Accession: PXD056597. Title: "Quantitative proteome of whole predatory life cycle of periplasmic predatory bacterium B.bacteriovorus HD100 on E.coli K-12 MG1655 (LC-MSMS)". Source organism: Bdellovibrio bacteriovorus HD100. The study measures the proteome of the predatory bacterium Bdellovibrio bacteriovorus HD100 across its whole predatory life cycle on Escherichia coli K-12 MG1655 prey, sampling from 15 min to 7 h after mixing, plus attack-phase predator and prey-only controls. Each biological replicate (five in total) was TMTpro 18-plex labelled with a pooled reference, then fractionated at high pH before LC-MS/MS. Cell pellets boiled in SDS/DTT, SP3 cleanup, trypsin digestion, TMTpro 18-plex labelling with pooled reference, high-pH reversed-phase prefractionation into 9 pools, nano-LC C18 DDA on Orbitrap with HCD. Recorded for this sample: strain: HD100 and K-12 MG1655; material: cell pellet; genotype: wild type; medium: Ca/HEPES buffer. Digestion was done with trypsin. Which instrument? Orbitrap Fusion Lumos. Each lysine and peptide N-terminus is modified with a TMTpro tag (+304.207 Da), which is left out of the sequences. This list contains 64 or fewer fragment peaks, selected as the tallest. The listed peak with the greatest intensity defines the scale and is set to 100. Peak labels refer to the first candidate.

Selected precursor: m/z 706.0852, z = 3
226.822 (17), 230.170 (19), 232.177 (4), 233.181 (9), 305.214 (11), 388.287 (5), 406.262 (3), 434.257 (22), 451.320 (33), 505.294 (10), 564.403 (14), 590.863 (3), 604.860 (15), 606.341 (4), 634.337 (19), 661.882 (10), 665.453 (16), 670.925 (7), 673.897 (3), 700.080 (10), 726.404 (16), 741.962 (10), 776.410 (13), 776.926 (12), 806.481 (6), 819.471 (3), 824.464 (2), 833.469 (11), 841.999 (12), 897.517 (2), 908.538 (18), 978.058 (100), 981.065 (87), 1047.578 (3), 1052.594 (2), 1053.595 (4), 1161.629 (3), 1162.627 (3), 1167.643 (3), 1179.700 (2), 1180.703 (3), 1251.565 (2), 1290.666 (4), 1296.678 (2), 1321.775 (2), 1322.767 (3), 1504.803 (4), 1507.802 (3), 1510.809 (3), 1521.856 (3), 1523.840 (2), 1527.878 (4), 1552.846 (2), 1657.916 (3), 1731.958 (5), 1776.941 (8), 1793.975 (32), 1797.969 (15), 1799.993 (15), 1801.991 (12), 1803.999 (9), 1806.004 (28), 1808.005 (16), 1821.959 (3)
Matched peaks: y1 (451.320), y2 (564.403), y3 (665.453), y5 (908.538), y6^2+ (670.925), y8^2+ (741.962), y9^2+ (806.481), y10^2+ (841.999), b1 (434.257), b2 (505.294), b3 (634.337), b5 (776.410), b6^2+ (604.860), b7 (1322.767), b7^2+ (661.882), b8^2+ (726.404), b9 (1552.846), b9^2+ (776.926), b10^2+ (833.469), b10-H2O^2+ (824.464), a1 (406.262), a3 (606.341), parent-H2O^3+ (700.080), cleaved tag (305.214)
Best hit: EAEAAKNETLK 0.99
Theoretical neutral mass: 2115.2357 Da; Error: -0.9 ppm; Explained intensity: 38%; Bonds covered: 9 of 10; Source protein: Uncharacterized protein (Bd2697, Q6MJS2); Species: Bdellovibrio bacteriovorus; Precursor neutral mass: 2115.234 Da